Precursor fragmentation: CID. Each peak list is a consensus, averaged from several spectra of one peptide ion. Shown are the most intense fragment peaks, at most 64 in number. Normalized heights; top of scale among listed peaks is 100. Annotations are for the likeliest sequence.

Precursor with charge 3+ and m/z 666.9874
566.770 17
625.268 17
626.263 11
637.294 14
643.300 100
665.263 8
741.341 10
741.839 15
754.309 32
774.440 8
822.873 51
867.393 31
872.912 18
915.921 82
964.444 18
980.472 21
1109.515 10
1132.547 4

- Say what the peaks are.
  566.770 -> b10^2, 625.268 -> y5, 626.263 -> y5 iso1, 643.300 -> y16^3, 741.341 -> y12^2, 741.839 -> y12^2 iso1, 754.309 -> y6, 822.873 -> y13^2, 867.393 -> y7, 915.921 -> y15^2, 964.444 -> y16^2, 980.472 -> y8, 1109.515 -> y9, 1132.547 -> b10

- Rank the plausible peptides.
  APSVYEDKELLENFGC(+57.02)K
Confidence in the match: 99%